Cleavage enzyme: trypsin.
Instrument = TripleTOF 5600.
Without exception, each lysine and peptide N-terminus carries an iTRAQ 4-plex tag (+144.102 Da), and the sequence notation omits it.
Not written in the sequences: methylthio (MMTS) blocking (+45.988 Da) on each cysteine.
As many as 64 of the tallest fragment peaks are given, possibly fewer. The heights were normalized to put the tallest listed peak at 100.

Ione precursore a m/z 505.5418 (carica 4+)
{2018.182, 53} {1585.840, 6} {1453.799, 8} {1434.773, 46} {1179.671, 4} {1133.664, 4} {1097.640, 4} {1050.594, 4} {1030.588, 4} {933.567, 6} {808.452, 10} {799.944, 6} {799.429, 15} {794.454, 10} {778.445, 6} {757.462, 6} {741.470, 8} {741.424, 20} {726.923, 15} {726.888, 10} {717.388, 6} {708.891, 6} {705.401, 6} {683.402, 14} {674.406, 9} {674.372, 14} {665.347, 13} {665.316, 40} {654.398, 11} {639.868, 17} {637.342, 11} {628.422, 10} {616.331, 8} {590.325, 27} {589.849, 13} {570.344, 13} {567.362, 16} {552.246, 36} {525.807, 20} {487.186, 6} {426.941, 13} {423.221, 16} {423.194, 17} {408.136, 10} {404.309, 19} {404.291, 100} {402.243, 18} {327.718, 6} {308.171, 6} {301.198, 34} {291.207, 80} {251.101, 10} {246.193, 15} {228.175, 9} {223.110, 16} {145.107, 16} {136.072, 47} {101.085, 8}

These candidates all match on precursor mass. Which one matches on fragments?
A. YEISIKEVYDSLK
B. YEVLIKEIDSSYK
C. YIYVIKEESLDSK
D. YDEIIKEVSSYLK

The answer is D, YDEIIKEVSSYLK. Matching b and y ions: 3 for A, 1 for B, 3 for C and 14 for D.

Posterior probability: 99%
Labelled peaks:
404.291 y2
567.362 y3
654.398 y4
741.424 y5
308.171 b1
423.194 b2
552.246 b3
665.316 b4
1050.594 b6
525.807 b6^2
1179.671 b7
590.325 b7^2
639.868 b8^2
726.888 b10^2
674.372 b9-H2O^2
1434.773 b10-H2O
799.429 b11-H2O^2
251.101 internal SY
402.243 internal KE
145.107 tag ion